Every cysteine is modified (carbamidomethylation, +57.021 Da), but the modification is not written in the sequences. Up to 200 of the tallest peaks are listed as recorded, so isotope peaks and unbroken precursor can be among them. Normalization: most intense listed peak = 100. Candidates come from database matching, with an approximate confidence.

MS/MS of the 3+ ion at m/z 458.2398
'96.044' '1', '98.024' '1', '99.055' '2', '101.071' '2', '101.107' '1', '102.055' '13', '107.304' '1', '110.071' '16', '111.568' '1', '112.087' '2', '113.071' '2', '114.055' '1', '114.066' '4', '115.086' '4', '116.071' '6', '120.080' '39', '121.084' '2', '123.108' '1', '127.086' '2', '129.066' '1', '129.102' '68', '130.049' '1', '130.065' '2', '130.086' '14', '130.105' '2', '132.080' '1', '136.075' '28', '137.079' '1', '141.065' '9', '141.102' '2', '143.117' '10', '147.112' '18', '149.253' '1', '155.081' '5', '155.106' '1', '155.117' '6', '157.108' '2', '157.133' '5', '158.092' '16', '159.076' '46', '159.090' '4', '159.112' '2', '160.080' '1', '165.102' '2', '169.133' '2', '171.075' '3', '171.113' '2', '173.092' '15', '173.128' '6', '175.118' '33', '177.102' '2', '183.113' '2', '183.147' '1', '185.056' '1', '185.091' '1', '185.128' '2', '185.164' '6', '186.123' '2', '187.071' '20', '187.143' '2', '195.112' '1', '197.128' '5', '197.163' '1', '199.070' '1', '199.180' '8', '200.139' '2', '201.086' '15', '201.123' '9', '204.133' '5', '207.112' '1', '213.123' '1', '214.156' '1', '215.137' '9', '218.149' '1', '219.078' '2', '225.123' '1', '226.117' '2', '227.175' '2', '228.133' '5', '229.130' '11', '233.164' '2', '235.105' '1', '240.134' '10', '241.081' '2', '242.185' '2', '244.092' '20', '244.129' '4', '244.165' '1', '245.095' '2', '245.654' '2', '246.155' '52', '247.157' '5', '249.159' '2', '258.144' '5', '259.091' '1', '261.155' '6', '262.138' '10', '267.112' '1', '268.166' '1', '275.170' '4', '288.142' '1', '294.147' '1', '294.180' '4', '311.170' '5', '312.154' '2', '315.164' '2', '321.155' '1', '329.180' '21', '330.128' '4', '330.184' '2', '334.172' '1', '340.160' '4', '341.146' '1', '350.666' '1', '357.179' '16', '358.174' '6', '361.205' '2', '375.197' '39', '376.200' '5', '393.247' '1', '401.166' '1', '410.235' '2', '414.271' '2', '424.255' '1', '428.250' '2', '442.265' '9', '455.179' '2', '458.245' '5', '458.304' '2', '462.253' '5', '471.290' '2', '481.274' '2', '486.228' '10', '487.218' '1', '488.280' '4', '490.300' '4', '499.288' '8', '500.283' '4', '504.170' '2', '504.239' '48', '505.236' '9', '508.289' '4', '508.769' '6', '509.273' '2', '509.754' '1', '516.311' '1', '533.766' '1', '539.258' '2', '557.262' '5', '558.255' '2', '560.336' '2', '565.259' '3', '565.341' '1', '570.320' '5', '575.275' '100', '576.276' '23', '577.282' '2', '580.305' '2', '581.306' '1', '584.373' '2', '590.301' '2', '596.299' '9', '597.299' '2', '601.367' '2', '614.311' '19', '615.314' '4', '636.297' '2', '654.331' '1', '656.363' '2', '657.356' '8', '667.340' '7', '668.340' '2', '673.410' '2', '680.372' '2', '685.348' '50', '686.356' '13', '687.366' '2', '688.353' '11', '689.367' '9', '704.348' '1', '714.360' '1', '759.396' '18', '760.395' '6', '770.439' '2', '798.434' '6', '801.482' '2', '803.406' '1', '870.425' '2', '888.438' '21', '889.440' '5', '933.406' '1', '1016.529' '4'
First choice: DAGIKEAIAEEAR (prob. 99%)
Bonds covered: 11 of 12; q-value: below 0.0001; Source protein: FLOT (MEDL_56872, A0A8S3UFP1); Location: 213-225; Organism: Mytilus edulis; Stretches of unproven order: D1-A2
Matched peaks: 101.07 int(AG-CO), 101.11 immonium K, 102.06 immonium E, 112.09 immonium R-NH3, 129.07 int(AG), 143.12 int(GI-CO), 157.11 y1-H2O, 157.13 int(AI-CO), 158.09 y1-NH3, 159.08 a2, 160.08 a2 13C, 171.11 int(GI), 173.09 int(EA-CO), 175.12 y1, 185.13 int(AI), 187.07 b2, 201.09 int(EA), 229.13 y2-NH3, 240.13 int(KE-H2O), 241.08 int(EE-H2O), 242.19 int(IK), 244.09 b3, 245.10 b3 13C, 246.16 y2, 247.16 y2 13C, 258.14 int(KE), 259.09 int(EE), 288.14 y5 2+, 329.18 a4, 330.13 int(AEE), 330.18 a4 13C, 334.17 b7-H2O 2+, 357.18 b4, 358.17 y3-NH3, 375.20 y3, 376.20 y3 13C, 401.17 int(AEEA), 428.25 int(GIKE), 442.27 int(IKEA), 486.23 y4-H2O, 487.22 y4-NH3, 504.24 y4, 508.77 y9 2+, 509.27 y9 2+ 13C, 557.26 y5-H2O, 558.26 y5-NH3, 575.28 y5, 576.28 y5 13C, 577.28 y5 13C2, 596.30 b6-H2O, 597.30 b6-H2O 13C, 614.31 b6, 615.31 b6 13C, 657.36 a7, 667.34 b7-H2O, 668.34 b7-H2O 13C, 685.35 b7, 686.36 b7 13C, 687.37 b7 13C2, 688.35 y6, 759.40 y7, 760.40 y7 13C, 770.44 a8, 798.43 b8, 870.43 y8-H2O, 888.44 y8, 889.44 y8 13C, 1016.53 y9

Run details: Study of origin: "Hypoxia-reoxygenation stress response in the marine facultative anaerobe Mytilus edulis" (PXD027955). Origin (species): Mytilus edulis. Conditions of this sample: material: digestive gland mitochondria; extract: phosphoprotein enrichment; treatment: normoxic control. The enzyme used for digestion was trypsin. The mass spectrometer was Q Exactive.